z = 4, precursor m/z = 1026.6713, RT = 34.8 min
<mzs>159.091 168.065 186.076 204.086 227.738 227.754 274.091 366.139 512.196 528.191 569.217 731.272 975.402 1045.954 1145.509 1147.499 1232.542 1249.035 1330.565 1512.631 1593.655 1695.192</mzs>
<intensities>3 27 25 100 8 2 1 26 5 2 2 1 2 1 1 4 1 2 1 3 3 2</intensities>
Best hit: unassigned
Measured neutral mass: 4102.656 Da

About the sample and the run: The protease used was trypsin. Peptide fragmentation: HCD.